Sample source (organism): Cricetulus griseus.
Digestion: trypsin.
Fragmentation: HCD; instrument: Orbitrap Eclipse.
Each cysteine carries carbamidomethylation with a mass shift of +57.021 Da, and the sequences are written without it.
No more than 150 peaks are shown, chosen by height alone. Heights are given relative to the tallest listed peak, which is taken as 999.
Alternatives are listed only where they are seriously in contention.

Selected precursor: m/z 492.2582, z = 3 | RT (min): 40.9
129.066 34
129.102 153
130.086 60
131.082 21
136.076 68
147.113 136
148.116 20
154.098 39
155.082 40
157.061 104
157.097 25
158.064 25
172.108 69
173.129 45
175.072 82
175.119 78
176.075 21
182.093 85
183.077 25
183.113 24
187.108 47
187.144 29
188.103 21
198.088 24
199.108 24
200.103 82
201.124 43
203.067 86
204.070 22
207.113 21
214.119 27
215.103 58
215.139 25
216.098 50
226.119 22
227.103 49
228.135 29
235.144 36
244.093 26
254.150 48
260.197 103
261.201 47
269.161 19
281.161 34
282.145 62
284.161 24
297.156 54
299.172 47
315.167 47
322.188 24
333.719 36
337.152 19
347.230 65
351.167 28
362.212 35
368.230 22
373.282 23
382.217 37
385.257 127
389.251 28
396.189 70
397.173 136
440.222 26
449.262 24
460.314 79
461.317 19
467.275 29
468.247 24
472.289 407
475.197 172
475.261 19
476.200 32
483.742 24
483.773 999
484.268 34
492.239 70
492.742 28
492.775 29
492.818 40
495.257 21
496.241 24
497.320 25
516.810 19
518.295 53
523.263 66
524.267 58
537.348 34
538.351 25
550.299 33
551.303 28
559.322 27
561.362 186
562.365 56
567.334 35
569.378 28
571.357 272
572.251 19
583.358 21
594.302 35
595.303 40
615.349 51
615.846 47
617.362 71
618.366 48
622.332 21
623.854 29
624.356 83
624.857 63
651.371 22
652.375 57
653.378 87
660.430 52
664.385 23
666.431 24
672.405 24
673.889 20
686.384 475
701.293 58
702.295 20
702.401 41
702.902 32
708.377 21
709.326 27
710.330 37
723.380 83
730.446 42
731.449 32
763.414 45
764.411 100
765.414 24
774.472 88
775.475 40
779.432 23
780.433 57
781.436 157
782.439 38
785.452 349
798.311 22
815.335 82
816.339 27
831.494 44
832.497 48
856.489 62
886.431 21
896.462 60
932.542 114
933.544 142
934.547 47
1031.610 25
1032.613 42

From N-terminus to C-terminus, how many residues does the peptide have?
The peptide has 13 residues.

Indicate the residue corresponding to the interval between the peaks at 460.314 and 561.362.
A difference of 101.048 is observed; it matches threonine (T), residue mass 101.048.

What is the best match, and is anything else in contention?
KADCPENVTLSLK
Confidence: firm, 99%

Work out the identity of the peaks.
561.36 (y5) | 475.20 (b4) | 129.10 (y1-H2O) | 147.11 (y1) | 260.20 (y2) | 774.47 (y7) | 815.34 (b7) | 460.31 (y4) | 347.23 (y3) | 130.09 (y1-NH3) | 701.29 (b6) | 562.37 (y5 iso1) | 297.16 (b3-H2O) | 660.43 (y6) | 315.17 (b3) | 775.48 (y7 iso1) | 476.20 (b4 iso1) | 816.34 (b7 iso1) | 183.11 (b2-NH3) | 798.31 (b7-NH3) | 148.12 (y1 iso1) | 702.30 (b6 iso1) | 461.32 (y4 iso1) | 572.25 (b5)
Likely co-fragmented peptide: AGVNTVTTLVENKK (3+), giving 129.07 (b2) | 228.14 (b3) | 389.25 (y3) | 518.30 (y4) | 617.36 (y5) | 730.45 (y6) | 831.49 (y7) | 932.54 (y8) | 1031.61 (y9)